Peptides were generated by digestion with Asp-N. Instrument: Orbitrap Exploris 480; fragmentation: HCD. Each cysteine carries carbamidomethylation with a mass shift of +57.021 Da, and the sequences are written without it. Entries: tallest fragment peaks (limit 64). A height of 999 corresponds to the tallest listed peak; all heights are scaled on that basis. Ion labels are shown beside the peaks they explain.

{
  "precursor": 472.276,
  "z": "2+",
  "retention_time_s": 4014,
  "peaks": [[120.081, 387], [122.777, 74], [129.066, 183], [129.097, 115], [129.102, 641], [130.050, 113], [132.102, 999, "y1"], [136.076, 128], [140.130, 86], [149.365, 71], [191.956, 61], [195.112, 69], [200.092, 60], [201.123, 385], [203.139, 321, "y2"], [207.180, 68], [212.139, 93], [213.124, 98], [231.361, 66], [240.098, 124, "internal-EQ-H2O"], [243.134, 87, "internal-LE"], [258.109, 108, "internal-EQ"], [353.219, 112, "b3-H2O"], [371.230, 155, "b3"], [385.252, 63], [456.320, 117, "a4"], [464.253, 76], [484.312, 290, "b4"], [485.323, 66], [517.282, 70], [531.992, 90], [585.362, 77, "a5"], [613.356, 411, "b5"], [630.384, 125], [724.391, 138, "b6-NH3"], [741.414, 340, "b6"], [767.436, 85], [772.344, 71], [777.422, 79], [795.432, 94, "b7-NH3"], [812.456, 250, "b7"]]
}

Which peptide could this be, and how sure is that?
KLEIEQAL, 99%

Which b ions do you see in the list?
b3, b4, b5, b6 and b7.

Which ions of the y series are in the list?
y1 and y2.

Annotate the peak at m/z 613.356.
Ion: b5. m/z: 613.356. Corresponds to the first 5 residues (KLEIE), charge 1+.